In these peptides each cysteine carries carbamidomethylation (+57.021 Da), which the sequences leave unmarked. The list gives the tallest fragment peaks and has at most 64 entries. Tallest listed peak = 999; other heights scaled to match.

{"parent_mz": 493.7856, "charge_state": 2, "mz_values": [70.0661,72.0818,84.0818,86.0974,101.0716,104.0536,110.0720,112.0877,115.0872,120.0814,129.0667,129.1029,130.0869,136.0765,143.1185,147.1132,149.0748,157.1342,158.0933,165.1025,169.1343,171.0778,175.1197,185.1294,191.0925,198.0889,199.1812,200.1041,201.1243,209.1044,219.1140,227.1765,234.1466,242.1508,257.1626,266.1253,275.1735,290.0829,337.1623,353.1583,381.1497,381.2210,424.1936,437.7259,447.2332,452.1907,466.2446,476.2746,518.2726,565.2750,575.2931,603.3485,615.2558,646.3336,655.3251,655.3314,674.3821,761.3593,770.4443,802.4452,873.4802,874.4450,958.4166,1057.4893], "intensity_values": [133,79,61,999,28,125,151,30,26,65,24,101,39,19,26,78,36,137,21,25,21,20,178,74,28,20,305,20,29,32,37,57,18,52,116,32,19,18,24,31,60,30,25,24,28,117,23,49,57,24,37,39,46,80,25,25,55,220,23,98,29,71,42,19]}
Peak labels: 147.1132 (y1); 275.1735 (y2); 603.3485 (y6); 674.3821 (y7); 802.4452 (y9); 873.4802 (y10); 185.1294 (b2); 242.1508 (b3); 129.1029 (y1-H2O); 130.0869 (y1-NH3); 257.1626 (y2-H2O); 157.1342 (a2); 200.1041 (int. AGA); 84.0818 (imm. K-NH3); 86.0974 (imm. L/I); 101.0716 (imm. Q)
Peptide call: LAGAASGALQK (prob. 99%)
Mods: none; Chemical formula: C42H75N13O14; Explained intensity: 42%; Bond coverage: 7 of 10; Taxon: Streptomyces rimosus; Precursor neutral mass: 985.557 Da

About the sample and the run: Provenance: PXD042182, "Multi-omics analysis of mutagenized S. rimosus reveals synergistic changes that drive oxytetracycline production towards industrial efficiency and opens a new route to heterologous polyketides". Origin (species): Streptomyces rimosus subsp. rimosus. Digested with trypsin. The mass spectrometer was Q Exactive HF. Fragments with a clear isotope pattern were recalculated as singly charged ions.